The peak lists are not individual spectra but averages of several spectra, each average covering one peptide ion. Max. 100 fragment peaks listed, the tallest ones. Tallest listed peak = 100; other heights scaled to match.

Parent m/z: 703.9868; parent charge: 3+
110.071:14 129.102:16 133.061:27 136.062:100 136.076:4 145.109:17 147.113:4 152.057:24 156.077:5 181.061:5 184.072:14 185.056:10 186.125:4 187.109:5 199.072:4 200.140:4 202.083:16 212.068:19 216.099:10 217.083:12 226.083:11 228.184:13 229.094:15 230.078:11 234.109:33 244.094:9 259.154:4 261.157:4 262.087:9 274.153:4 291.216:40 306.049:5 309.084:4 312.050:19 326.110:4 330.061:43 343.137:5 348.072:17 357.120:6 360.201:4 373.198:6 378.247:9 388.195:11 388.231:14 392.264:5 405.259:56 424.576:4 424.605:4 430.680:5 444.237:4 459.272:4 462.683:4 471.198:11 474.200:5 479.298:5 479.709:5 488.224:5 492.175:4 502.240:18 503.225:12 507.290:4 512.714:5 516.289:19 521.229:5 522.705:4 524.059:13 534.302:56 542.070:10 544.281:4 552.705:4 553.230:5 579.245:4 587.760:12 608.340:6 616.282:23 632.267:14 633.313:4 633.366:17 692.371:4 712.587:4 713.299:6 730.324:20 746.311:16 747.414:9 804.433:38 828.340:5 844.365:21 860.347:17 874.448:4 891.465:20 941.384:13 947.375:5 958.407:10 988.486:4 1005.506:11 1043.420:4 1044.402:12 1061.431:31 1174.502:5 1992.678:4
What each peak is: 291.216 -> y1+; 405.259 -> y2+; 534.302 -> y3+; 633.366 -> y4+; 747.414 -> y5+; 804.433 -> y6+; 891.465 -> y7+; 1005.506 -> y8+; 274.153 -> b1+; 388.195 -> b2+; 502.240 -> b3+; 616.282 -> b4+; 730.324 -> b5+; 844.365 -> b6+; 958.407 -> b7+; 388.231 -> y2-NH3+; 516.289 -> y3-H2O+; 874.448 -> y7-NH3+; 988.486 -> y8-NH3+; 713.299 -> b5-NH3+; 941.384 -> b7-NH3+; 360.201 -> a2+; 343.137 -> internal NNN; 145.109 -> tag ion
Proposed peptides:
1. (+144.10)-ENNNNNNM(+15.99)NSGNVENK(+144.10), probability 99%
Modifications: an iTRAQ 4-plex tag on the N-terminus, oxidation on M8 and an iTRAQ 4-plex tag on K16
Bond coverage: 15 of 15
Order taken from the database: none

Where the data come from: Species of origin: Plasmodium falciparum. The spectra were recorded with HCD fragmentation.